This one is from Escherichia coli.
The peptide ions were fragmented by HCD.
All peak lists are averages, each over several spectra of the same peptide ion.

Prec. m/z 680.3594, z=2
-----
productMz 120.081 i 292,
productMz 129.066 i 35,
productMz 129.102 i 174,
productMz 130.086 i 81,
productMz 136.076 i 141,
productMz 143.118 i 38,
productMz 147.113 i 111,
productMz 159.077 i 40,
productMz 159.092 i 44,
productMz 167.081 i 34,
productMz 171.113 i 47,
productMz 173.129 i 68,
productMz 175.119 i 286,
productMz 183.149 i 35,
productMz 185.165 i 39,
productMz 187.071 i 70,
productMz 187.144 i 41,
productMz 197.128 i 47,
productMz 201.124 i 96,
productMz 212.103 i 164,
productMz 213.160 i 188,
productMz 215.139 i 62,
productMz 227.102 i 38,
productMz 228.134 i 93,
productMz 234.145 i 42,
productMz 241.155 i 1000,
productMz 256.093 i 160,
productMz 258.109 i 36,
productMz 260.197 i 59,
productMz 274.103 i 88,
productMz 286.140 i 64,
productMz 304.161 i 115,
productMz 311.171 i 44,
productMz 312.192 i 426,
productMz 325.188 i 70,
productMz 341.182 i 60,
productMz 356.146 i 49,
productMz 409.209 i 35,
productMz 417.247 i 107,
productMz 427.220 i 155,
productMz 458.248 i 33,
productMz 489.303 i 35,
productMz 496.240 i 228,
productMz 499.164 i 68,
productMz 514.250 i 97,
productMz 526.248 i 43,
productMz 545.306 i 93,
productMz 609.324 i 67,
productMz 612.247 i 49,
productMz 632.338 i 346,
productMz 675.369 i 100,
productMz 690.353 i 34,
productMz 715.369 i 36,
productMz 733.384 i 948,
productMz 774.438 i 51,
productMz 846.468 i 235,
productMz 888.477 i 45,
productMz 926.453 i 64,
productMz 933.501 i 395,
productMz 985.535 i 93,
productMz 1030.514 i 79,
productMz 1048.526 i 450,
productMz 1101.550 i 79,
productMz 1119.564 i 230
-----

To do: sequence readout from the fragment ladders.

The precursor at m/z 680.3594 with charge 2+ has a neutral mass of 1358.704 Da.

Stepping through the y ions from the C-terminus, beginning from water plus a proton (19.018):
y1 175.119: +156.101 = R
y2 304.161: +129.042 = E
y3 417.247: +113.086 = L/I
y4 545.306: +128.059 = Q
y5 632.338: +87.032 = S
y6 733.384: +101.046 = T
y7 846.468: +113.084 = L/I
y8 933.501: +87.033 = S
y9 1048.526: +115.025 = D
y10 1119.564: +71.038 = A
Mass difference, last y ion to MH+: 240.15 = an unresolved gap

b ladder, read from the N-terminal end, beginning with a proton (1.007):
b? 241.155: +240.148 = an unresolved gap
b? 312.192: +71.037 = A
b? 427.220: +115.028 = D
b? 514.250: +87.030 = S

Sequence with mass gaps: [240.148 Da]ADSLTSQLER. Any L could be I.

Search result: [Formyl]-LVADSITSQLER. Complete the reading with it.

240.148 Da is [Formyl]-LV, whose residues add up to 240.147.
Whole peptide: calculated 1358.704 Da, measured 1358.704.

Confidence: 0.99
Ion assignments:
143.118	int VA-CO
159.077	int AD-CO
171.113	int VA
173.129	int SI-CO
175.119	y1
187.071	int AD
187.144	int IT-CO
197.128	int IT-H2O
201.124	int SI
213.160	a2
215.139	int IT
241.155	b2
256.093	int ADS-H2O
274.103	int ADS
286.140	int VAD
304.161	y2
312.192	b3
409.209	b4-H2O
417.247	y3
427.220	b4
458.248	y8-H2O++
496.240	b5-H2O
514.250	b5
545.306	y4
609.324	b6-H2O
632.338	y5
715.369	y6-H2O
733.384	y6
846.468	y7
926.453	b9-NH3
933.501	y8
1030.514	y9-H2O
1048.526	y9
1101.550	y10-H2O
1119.564	y10